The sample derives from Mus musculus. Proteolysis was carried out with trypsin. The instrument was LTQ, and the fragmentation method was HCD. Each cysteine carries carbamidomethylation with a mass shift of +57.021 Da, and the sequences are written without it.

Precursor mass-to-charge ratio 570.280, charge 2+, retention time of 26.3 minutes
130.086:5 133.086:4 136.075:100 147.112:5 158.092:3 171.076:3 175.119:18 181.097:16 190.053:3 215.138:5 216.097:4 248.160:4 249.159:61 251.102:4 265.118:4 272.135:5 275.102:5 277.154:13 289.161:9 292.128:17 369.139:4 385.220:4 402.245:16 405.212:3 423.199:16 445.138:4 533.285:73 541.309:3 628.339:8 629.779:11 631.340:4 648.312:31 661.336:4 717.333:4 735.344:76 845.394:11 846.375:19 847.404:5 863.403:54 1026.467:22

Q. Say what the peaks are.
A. y1 (175.119), y2 (289.161), y3 (402.245), y4 (533.285), y5 (648.312), y6 (735.344), y7 (863.403), y8 (1026.467), b2 (277.154), b3 (405.212), y1-NH3 (158.092), y2-NH3 (272.135), y3-NH3 (385.220), y6-H2O (717.333), y7-H2O (845.394), y7-NH3 (846.375), y7-H2O 2+ (423.199), a2 (249.159), internal-QS (216.097), internal-YQ (292.128), imm Y (136.075)

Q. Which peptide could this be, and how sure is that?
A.
#1 IYQSN(deam)MLNR: 0.99

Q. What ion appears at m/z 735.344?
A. m/z 735.344 is identified as y6, representing the last 6 residues (SNMLNR), charge 1+.

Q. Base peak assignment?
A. It is imm Y at m/z 136.075: the immonium ion of tyrosine.

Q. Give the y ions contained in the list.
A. y1, y2, y3, y4, y5, y6, y7 and y8.